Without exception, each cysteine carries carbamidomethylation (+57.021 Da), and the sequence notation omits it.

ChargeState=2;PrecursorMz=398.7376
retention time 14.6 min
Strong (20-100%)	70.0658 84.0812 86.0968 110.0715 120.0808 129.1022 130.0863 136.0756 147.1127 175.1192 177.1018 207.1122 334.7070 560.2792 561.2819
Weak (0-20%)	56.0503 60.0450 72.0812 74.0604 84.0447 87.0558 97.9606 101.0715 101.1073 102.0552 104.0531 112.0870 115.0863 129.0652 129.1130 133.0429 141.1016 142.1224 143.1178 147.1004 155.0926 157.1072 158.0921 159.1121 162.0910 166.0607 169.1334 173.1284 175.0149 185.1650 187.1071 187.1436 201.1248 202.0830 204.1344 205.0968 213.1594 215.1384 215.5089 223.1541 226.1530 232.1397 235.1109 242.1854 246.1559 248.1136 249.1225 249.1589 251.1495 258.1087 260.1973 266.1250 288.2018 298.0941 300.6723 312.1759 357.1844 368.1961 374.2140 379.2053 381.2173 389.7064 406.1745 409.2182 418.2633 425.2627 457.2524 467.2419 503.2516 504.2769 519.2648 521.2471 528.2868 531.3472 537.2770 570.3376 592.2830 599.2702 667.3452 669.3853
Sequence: GAHLSAIK (very strong, 99%)
Modifications: none
Calculated monoisotopic mass: 795.4603 Da
Mass error: +0.5 ppm
Matched intensity: 45%
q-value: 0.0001
Protein match: Tetratricopeptide repeat protein 37 (A0A7M6UF77)
Species: Nasonia vitripennis
Neutral mass: 795.461 Da
Residues the ladder does not order: G1-A2, S5-A6
Fragment annotation: Imm-S at 60.05; Imm-K-NH3 at 84.08; Imm-L/I at 86.10; a2+ at 101.07; Imm-K at 101.11; Imm-H at 110.07; b2+ at 129.07; y1-H2O+ at 129.10; y1-NH3+ at 130.09; y1+ at 147.11; y4-NH3++ at 201.12; y2-H2O+ at 242.19; b3-H2O+ at 248.11; y2+ at 260.20; b3+ at 266.13; y6++ at 334.71; b4+ at 379.21; int(AHLS) at 409.22; y4+ at 418.26; b6-H2O+ at 519.26; y5+ at 531.35; b6+ at 537.28

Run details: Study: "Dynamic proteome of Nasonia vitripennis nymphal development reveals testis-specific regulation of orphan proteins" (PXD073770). The sample was obtained from Nasonia vitripennis. Proteolytic enzyme: trypsin. Analysis was carried out on Q Exactive HF.